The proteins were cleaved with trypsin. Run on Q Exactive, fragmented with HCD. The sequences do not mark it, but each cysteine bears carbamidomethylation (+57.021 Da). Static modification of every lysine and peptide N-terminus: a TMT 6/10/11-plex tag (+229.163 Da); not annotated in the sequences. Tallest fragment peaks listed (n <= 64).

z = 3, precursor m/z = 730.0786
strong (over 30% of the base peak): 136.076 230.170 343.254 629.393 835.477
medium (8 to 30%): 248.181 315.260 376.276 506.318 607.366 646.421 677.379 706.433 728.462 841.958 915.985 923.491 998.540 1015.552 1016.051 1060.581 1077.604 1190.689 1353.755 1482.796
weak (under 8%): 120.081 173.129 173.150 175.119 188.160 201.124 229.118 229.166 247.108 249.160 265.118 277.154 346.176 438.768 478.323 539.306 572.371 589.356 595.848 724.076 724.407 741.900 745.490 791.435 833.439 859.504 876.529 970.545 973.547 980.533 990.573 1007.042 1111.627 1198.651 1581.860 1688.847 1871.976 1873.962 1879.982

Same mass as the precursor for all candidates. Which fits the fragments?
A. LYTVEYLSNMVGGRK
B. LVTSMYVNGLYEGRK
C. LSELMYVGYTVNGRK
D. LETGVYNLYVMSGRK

LYTVEYLSNMVGGRK, candidate A. b and y ions that find a matching peak: 26 for A, 3 for B, 3 for C and 3 for D.

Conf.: secure, 99%
Identified fragments: 136.076 -> immonium Y, 173.129 -> internal TV-CO, 201.124 -> internal TV, 229.118 -> internal VE, 230.170 -> whole tag, 247.108 -> internal YT-H2O, 249.160 -> internal YL-CO, 265.118 -> internal YT, 277.154 -> internal YL, 315.260 -> a1+, 343.254 -> b1+, 376.276 -> y1+, 438.768 -> y6++, 478.323 -> a2+, 506.318 -> b2+, 539.306 -> y8++, 572.371 -> y3-NH3+, 589.356 -> b3-H2O+, 595.848 -> y9++, 607.366 -> b3+, 629.393 -> y4-NH3+, 646.421 -> y4+, 677.379 -> y10++, 706.433 -> b4+, 724.076 -> p-H2O+++, 724.407 -> p-NH3+++, 728.462 -> y5-NH3+, 741.900 -> y11++, 745.490 -> y5+, 791.435 -> y12++, 833.439 -> y13-NH3++, 835.477 -> b5+, 841.958 -> y13++, 859.504 -> y6-NH3+, 876.529 -> y6+, 923.491 -> y14++, 970.545 -> a6+, 973.547 -> y7-NH3+, 980.533 -> b6-H2O+, 990.573 -> y7+, 998.540 -> b6+, 1060.581 -> y8-NH3+, 1077.604 -> y8+, 1111.627 -> b7+, 1190.689 -> y9+, 1198.651 -> b8+, 1353.755 -> y10+, 1482.796 -> y11+, 1581.860 -> y12+